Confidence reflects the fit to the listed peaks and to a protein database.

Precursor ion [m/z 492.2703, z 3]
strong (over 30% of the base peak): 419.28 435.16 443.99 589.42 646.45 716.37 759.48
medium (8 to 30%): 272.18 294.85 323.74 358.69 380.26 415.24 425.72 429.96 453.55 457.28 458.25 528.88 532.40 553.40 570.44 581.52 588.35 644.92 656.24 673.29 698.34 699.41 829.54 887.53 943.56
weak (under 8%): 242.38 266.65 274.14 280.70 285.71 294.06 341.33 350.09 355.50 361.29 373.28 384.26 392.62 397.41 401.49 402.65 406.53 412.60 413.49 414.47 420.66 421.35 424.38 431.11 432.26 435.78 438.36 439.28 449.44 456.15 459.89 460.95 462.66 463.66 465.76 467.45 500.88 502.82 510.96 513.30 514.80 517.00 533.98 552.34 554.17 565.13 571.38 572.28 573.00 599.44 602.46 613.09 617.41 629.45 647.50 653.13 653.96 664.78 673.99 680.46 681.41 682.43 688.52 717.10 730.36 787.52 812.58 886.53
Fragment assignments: y2 +PR (272.18), y3 +F (419.28), y4 +L (532.40), y5 +G (589.42), y6 +G (646.45), y6^2 (323.74), y7 +I (759.48), y7^2 (380.26), y8 +Q (887.53), y12^2 (644.92), b3 +VSS (274.14), b6 +NSI (588.35), b6^2 (294.85), b7 +Q (716.37), b7^2 (358.69), b8 +I (829.54), b8^2 (415.24), b9 +G (886.53), b9^2 (443.99), b10 +G (943.56), b11^2 +L (528.88), b5-H2O (457.28), b7-H2O (698.34), b7-NH3 (699.41), y6 isotope (647.50)
Peptide candidates:
1) VSSNSIQIGGLFPR (99%)
Chemical formula: C65H107N19O20
Monoisotopic mass: 1473.7940 Da
Intensity explained: 63%
Cleavages seen: 9 of 13
Neutral mass: 1473.789 Da
Stretches of unproven order: V1-S2, N4-I6, P13-R14

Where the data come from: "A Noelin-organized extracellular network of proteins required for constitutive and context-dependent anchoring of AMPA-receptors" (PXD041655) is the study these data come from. Organisms in this study: Mus musculus and Rattus norvegicus. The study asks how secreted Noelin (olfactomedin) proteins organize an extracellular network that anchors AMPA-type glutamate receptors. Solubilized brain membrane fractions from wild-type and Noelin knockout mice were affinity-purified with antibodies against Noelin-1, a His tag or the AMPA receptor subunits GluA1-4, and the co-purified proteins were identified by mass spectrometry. Proteolysis: trypsin. Fragment ions were generated by CID. Expect fragment mass errors of up to 0.5 m/z.